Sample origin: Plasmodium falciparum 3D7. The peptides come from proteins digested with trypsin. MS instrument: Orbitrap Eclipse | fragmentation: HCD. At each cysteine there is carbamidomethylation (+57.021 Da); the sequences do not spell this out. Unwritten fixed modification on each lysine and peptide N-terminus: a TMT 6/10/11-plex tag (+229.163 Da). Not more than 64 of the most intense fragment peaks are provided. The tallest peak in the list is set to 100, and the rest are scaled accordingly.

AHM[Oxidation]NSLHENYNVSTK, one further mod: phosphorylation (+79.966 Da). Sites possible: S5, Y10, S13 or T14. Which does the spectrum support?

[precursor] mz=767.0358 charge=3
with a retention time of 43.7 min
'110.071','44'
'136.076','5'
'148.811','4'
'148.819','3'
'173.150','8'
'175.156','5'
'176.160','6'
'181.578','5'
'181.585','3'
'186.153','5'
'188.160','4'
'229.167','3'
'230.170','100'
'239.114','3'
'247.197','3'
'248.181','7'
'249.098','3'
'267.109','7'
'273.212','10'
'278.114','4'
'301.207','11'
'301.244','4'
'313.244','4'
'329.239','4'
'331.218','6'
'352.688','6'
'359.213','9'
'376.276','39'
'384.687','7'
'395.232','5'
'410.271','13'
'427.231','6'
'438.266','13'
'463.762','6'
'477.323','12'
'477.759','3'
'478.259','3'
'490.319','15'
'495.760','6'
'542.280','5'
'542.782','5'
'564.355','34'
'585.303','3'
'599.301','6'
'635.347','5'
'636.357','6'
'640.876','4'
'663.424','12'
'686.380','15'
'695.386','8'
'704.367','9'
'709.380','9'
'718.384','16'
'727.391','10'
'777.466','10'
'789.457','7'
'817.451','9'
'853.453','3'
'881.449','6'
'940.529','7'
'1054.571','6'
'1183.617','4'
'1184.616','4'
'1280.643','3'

The peptide is AHM[Oxidation]NS[Phospho]LHENYNVSTK, with the modification on S5. Putting the modification on S5 matches y6 at 940.529, y7 at 1054.571 and y8 at 1183.617; putting it on Y10 does not. What is seen for y3 at 564.355, y4 at 663.424 and y5 at 777.466 fits S5 and does not fit S13. S5 accounts for y2 at 477.323, y3 at 564.355 and y4 at 663.424, which T14 cannot do.

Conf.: 0.99
Peak identities: y1 = 376.276 | y2 = 477.323 | y3 = 564.355 | y4 = 663.424 | y5 = 777.466 | y6 = 940.529 | y7 = 1054.571 | y8 = 1183.617 | b1 = 301.207 | b2 = 438.266 | b3 = 585.303 | b4-64 = 635.347 | b5-98^2 = 384.687 | b6-98 = 881.449 | a1 = 273.212 | a2 = 410.271 | imm(H) = 110.071 | imm(Y) = 136.076 | intact tag = 230.170 | y8 13C = 1184.616